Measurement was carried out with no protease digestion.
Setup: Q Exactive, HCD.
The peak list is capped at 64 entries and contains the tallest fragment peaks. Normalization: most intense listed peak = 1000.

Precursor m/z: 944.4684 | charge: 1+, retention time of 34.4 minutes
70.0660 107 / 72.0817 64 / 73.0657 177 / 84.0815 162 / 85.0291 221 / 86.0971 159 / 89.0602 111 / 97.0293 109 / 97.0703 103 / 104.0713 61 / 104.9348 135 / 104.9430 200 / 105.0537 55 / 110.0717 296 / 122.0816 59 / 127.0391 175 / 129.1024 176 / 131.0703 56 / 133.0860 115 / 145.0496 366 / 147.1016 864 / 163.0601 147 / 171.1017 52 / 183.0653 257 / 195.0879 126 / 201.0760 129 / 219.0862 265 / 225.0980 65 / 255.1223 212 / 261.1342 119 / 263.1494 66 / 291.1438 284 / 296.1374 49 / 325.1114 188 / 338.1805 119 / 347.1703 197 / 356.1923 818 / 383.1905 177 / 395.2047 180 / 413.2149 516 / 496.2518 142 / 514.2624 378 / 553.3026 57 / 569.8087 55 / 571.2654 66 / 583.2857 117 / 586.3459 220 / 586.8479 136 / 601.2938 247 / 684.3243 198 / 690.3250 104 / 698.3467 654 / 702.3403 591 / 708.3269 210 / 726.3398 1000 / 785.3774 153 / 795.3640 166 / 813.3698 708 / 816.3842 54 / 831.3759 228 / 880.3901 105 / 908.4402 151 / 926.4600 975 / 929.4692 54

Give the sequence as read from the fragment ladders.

Precursor m/z 944.4684 at 1+ works out to 943.461 Da neutral mass.

Here is the y series, read from the C-terminus and starting from water plus a proton (19.018):
y(n) 356.1923: +337.1745 = a gap, left open
y(n) 413.2149: +57.0226 = G
y(n) 514.2624: +101.0475 = T
y(n) 601.2938: +87.0314 = S
y(n) 702.3403: +101.0465 = T
y(n) 831.3759: +129.0356 = E
Interval from the last y ion to the full peptide (MH+): 113.09 = L/I

b series from the N-terminal end, starting value H+ (1.007):
b(n) 726.3398: +725.3325 = a gap, left open
b(n) 813.3698: +87.0300 = S
How far from the last b ion to MH+ minus water? 113.09 = L/I

Across the two ladders, b 726.3398 to the complement of y 356.1923: 137.06 = H

The assignment is LETSTGHSL, and calculation gives its mass as 943.461 Da. Caveat: nothing in these steps tells L from I.

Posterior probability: 99%
Identified fragments: 86.10 imm L/I | 110.07 imm H | 195.09 int GH | 225.10 int HS | 296.14 int TGH | 338.18 y3-H2O | 356.19 y3 | 395.20 y4-H2O | 413.21 y4 | 496.25 y5-H2O | 514.26 y5 | 571.27 b6-H2O | 583.29 y6-H2O | 601.29 y6 | 684.32 y7-H2O | 698.35 a7 | 702.34 y7 | 708.33 b7-H2O | 726.34 b7 | 785.38 a8 | 795.36 b8-H2O | 813.37 b8 | 831.38 y8 | 926.46 precursor-H2O